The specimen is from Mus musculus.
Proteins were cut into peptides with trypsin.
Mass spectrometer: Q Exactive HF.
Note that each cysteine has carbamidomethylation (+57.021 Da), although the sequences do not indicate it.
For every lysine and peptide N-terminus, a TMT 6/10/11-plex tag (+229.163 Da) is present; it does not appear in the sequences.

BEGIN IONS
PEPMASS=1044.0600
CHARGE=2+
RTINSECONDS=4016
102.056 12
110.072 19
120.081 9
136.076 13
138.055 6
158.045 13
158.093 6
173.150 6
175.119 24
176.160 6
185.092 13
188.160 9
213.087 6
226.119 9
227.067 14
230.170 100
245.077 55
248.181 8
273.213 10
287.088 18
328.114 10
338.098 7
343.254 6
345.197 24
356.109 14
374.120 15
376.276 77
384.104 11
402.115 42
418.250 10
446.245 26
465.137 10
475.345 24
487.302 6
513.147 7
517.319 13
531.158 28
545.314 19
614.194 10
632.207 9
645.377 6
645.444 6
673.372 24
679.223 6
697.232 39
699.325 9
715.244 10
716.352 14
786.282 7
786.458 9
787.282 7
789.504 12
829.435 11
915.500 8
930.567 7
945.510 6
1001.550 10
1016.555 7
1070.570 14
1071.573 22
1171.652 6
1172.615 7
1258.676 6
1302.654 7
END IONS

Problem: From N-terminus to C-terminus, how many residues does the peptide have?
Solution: 16 residues in total.

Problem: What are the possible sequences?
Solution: DTVQLETLELPQGCVR (confident)

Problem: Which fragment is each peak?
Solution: [(102.056, "E immonium"), (158.093, "y1-NH3"), (175.119, "y1"), (230.170, "tag ion"), (345.197, "b1"), (418.250, "a2"), (446.245, "b2"), (517.319, "a3"), (545.314, "b3"), (645.377, "a4"), (673.372, "b4"), (699.325, "y6-NH3"), (716.352, "y6"), (786.458, "b5"), (829.435, "y7"), (915.500, "b6"), (1016.555, "b7"), (1071.573, "y9"), (1172.615, "y10"), (1258.676, "b9")]

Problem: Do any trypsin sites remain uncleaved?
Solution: None.

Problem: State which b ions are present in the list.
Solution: b1, b2, b3, b4, b5, b6, b7 and b9.